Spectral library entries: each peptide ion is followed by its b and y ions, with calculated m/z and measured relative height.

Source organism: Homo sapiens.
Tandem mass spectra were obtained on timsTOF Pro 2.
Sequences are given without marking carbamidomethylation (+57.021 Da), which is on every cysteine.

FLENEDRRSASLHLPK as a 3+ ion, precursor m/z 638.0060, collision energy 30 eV
244.166 22 y2
357.250 18 y3
530.762 29 b8++
582.852 38 y10++
633.288 18 b5
640.365 28 y11++
653.313 49 b11++
709.855 36 b12++
748.315 22 b6
778.384 38 b13++
826.429 48 y14++
834.926 100 b14++
883.453 25 b15++
1218.586 16 b10

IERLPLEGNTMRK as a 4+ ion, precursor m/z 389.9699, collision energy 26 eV
303.214 79 y2
399.235 62 b3
434.254 33 y3
512.319 24 b4
535.302 63 y4
609.372 51 b5
649.345 62 y5
706.366 24 y6
722.456 55 b6
835.409 100 y7
948.493 48 y8

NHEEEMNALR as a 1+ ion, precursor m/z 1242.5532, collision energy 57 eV
381.152 100 b3
473.283 29 y4
604.324 84 y5
639.237 86 b5
733.366 98 y6
770.277 59 b6
884.320 53 b7

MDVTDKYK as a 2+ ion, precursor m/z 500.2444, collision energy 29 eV
247.075 45 b2
346.143 77 b3
438.271 49 y3
447.191 68 b4
553.298 66 y4
654.346 100 y5
690.313 42 b6
753.414 27 y6
853.376 22 b7
868.441 70 y7

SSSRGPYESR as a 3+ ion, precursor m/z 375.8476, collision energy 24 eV
262.151 54 y2
326.158 29 y5++
368.175 24 b7++
391.194 35 y3
418.204 19 b4
475.226 25 b5
476.212 26 b9++
476.236 100 y8++
519.752 57 y9++
554.257 28 y4
651.310 28 y5
708.331 38 y6
735.342 17 b7
864.385 25 b8